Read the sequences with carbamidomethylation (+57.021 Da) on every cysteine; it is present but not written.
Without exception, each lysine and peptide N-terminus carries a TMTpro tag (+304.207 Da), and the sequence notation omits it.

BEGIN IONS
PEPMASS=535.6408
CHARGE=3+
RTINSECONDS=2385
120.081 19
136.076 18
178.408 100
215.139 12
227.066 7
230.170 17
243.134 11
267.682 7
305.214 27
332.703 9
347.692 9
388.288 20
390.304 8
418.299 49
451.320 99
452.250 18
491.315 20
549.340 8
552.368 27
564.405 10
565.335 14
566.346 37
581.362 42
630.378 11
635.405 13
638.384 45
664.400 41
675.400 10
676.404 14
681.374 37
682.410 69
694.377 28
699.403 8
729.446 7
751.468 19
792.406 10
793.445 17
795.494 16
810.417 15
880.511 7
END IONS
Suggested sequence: LYTLEDDK [99%]
Mods: only the fixed ones
Chemical formula: C60[13C]14H119N11[15N]4O23
Theoretical neutral mass: 1603.8954 Da
Explained intensity: 51%
Cleavages seen: 7 of 7
Organism: Homo sapiens
Neutral mass: 1603.901 Da
Peak labels: {"451.320": "y1+", "682.410": "b3+", "418.299": "b1+", "581.362": "b2+", "664.400": "b3-H2O+", "681.374": "y3+", "566.346": "y2+", "305.214": "whole tag", "136.076": "imm. Y", "795.494": "b4+", "810.417": "y4+", "215.139": "TL internal", "243.134": "LE internal", "792.406": "y4-H2O+", "390.304": "a1+"}

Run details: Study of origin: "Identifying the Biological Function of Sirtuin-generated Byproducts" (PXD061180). Biological source: Homo sapiens. Experimental condition: strain: HCT116; material: cell lysate; extract: soluble fraction after 48-58 °C heat gradient; multiplexed treatments: water control, O-acetyl-ADP-ribose, ADP-ribose, nicotinamide, NAD, AMP (1 mM each). Protease used: trypsin. The instrument was Orbitrap Fusion Lumos, and the fragmentation method was HCD.